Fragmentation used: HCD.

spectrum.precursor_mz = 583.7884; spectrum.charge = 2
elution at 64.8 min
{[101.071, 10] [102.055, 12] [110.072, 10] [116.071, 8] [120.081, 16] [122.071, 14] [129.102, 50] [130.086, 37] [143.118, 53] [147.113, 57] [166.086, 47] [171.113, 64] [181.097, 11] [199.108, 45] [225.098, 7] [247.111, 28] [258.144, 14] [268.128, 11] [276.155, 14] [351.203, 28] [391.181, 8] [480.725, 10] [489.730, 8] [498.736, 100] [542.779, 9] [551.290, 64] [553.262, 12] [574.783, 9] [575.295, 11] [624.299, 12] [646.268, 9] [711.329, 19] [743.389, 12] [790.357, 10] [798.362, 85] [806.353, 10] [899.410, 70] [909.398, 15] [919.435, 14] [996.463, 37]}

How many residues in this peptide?
12 residues long.

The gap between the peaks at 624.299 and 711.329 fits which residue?
Spacing 87.030 -> serine (S), residue mass 87.032.

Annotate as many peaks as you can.
147.113 y1 +K | 351.203 y3 +GF | 553.262 y5 +SD | 624.299 y6 +A | 711.329 y7 +S | 798.362 y8 +S | 899.410 y9 +T | 996.463 y10 +P | 498.736 y10(2+) | 171.113 b2 +AV | 129.102 y1-18 | 130.086 y1-17 | 489.730 y10-18(2+) | 143.118 a2 | 574.783 parent-18(2+) | 181.097 internal-PT-18 | 199.108 internal-PT | 120.081 imm. F

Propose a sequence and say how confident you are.
1. AVPTSSASDGFK (prob. 0.99)

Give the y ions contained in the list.
y1, y3, y5, y6, y7, y8, y9 and y10.

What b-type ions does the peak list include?
b2.

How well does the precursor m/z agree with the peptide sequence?
By calculation the m/z is 583.7880, which means an error of +0.6 ppm.